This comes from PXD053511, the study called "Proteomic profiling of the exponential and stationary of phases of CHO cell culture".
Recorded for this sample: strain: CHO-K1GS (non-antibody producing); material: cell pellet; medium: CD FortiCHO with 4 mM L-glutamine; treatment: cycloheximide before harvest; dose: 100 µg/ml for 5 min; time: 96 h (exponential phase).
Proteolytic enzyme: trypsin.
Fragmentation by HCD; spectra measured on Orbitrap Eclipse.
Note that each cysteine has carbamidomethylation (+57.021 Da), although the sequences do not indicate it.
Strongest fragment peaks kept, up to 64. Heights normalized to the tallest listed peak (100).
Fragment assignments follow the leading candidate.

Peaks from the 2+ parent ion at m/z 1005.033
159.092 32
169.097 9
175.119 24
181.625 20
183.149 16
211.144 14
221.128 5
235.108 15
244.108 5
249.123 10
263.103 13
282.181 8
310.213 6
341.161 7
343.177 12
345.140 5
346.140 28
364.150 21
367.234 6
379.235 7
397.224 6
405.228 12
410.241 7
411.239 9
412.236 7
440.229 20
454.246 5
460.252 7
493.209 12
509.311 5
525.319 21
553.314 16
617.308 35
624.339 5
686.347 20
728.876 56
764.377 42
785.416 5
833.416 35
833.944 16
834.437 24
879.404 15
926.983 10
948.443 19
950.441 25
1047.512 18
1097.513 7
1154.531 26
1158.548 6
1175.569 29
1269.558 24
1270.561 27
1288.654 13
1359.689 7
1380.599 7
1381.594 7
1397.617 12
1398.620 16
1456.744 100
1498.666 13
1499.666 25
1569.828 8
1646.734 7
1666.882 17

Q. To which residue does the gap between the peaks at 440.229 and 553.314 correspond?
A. The gap comes to 113.085. The residue that fits is leucine or isoleucine (L/I), residue mass 113.084.

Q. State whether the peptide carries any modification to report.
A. None to report.

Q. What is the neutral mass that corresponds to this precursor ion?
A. 2008.051 Da, i.e. (m/z − 1.00728) × 2.

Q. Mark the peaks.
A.
175.12 y1
460.25 y4
686.35 y6
833.42 y7
948.44 y8
1047.51 y9
1175.57 y10
1288.65 y11
1359.69 y12
1456.74 y13
728.88 y13++
1569.83 y14
785.42 y14++
1666.88 y15
833.94 y15++
926.98 y16++
343.18 b3
440.23 b4
553.31 b5
1158.55 y10-NH3
412.24 a4
525.32 a5
169.10 int PA
183.15 int PL-CO
211.14 int PL
244.11 int GW
282.18 int LPA
341.16 int GWP
379.24 int PLPA
397.22 int WPL
410.24 int PAIQ
454.25 int GWPL
509.31 int PAIQV
624.34 int PAIQVD
159.09 imm(W)

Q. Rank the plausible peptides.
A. VGWPLPAIQVDFPEGIDR (confidence 99%)
Looks chimeric with: DFTFTQDGFADFPDMVR [z=2] - b2 263.10, b3 364.15, y3 405.23, y5 617.31, y6 764.38, y7 879.40, y8 950.44, y9 1097.51, y10 1154.53, y11 1269.56, y12 1397.62, y13 1498.67